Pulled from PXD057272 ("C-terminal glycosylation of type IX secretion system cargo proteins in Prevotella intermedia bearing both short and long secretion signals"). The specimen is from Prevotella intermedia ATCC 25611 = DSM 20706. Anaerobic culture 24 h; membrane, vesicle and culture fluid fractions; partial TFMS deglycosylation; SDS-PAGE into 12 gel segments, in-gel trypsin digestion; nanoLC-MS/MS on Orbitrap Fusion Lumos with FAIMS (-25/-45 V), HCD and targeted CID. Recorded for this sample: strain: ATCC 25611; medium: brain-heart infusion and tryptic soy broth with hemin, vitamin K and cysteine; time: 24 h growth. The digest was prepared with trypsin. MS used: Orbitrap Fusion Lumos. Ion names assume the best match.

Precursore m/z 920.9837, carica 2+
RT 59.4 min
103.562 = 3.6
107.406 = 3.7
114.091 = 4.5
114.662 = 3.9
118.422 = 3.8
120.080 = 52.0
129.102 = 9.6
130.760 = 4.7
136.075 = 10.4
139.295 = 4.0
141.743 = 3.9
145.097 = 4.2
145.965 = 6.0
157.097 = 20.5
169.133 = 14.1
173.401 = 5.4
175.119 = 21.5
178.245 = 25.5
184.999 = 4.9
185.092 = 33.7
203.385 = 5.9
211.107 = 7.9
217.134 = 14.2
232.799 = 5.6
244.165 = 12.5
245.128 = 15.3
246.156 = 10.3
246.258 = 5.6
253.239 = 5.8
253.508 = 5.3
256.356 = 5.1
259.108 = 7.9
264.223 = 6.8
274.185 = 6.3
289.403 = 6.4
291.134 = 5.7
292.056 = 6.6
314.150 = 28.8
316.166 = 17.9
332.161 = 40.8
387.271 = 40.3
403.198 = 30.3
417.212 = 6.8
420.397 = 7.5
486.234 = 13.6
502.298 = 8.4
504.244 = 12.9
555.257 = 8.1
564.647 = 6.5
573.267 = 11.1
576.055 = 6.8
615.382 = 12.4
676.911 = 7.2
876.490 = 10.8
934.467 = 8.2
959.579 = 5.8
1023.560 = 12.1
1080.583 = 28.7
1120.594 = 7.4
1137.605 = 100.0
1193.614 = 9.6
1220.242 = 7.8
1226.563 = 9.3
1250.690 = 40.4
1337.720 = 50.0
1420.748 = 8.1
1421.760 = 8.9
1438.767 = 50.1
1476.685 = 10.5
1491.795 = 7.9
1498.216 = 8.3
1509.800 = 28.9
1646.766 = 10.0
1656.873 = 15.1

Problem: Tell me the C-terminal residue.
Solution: R, that is, arginine.

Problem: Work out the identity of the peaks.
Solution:
120.080 imm(F)
157.097 a2
175.119 y1
185.092 b2
217.134 int PF-CO
245.128 int PF
274.185 y2
314.150 b3-H2O
316.166 int PFA
332.161 b3
387.271 y3
403.198 b4
417.212 int PFAT
486.234 b5-H2O
502.298 y4
504.244 b5
573.267 b6-H2O
615.382 y5
876.490 y7
1023.560 y8
1080.583 y9
1137.605 y10
1250.690 y11
1337.720 y12
1420.748 y13-H2O
1421.760 y13-H2O isotope
1438.767 y13
1491.795 y14-H2O
1509.800 y14
1656.873 y15

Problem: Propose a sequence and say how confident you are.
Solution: SPFATSLGGFNFLDIVR
Reliability: 0.99